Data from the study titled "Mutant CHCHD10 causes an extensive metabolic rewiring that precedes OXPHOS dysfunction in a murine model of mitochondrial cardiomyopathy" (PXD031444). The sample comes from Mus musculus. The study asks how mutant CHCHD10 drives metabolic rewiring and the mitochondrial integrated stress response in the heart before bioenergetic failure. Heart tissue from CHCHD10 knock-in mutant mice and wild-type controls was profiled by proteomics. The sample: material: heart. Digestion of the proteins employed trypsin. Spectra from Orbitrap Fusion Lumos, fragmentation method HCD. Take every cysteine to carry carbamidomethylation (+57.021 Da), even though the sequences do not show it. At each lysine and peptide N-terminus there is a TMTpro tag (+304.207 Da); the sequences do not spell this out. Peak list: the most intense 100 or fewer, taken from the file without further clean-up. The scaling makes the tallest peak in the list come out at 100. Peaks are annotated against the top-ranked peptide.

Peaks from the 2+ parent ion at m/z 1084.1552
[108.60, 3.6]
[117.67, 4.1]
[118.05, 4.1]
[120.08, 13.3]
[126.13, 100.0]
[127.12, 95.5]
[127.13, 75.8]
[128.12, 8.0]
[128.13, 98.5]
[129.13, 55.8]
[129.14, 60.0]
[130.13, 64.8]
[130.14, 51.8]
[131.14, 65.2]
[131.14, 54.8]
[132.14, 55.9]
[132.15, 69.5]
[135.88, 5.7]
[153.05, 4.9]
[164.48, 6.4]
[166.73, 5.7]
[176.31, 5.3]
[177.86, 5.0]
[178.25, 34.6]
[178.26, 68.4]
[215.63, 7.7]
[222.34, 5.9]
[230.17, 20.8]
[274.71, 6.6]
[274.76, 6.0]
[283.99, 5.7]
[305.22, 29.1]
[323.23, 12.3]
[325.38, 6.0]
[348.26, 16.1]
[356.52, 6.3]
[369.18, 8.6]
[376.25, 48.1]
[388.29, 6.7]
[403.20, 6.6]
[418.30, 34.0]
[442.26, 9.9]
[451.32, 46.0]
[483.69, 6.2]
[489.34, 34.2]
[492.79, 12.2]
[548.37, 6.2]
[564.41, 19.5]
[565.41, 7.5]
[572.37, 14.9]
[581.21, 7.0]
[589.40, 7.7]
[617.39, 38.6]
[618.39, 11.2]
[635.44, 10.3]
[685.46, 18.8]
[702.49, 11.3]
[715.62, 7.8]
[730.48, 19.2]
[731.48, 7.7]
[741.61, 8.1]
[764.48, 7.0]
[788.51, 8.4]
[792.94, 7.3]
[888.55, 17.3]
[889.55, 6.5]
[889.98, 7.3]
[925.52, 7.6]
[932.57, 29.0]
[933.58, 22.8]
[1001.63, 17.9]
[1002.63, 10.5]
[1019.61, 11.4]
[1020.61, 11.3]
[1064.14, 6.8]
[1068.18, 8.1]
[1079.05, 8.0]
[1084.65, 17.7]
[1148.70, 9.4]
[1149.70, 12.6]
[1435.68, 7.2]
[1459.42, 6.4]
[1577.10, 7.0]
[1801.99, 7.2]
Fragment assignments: y1 +K 451.32; y2 +L 564.41; y3 +A 635.44; y4 +E 764.48; y6 +PA 932.57; y7 +S 1019.61; b1 +A 376.25; b2 +L 489.34; b3 +Q 617.39; b4 +L 730.48; b6 +GT 888.55; b7 +L 1001.63; b8 +F 1148.70; a1 348.26; a3 589.40; a4 702.49; int(PAEA) 369.18; int(FSPA) 403.20; F immonium 120.08; cleaved tag 305.22; tag reporter 126.13; tag reporter 127.12; tag reporter 127.13; tag reporter 128.12; tag reporter 128.13; tag reporter 129.13; tag reporter 129.14; tag reporter 130.13; tag reporter 130.14; tag reporter 131.14; tag reporter 131.14; tag reporter 132.14; tag reporter 132.15; y2 M+1 565.41; b3 M+1 618.39; b4 M+1 731.48; b6 M+1 889.55; y6 M+1 933.58; b7 M+1 1002.63; y7 M+1 1020.61; b8 M+1 1149.70
Candidate sequences:
1. ALQLGTLFSPAEALK (almost certain, 99%)
Elemental formula: C88[13C]14H169N19[15N]4O27
Precursor error: +2.3 ppm
Share of listed intensity explained: 75%
Bond coverage: 12 of 14
Source protein: Enoyl-CoA delta isomerase 1, mitochondrial (Eci1, P42125)
Taxon: Mus musculus
Order not fixed by the main ion series: G5-T6, P10-A11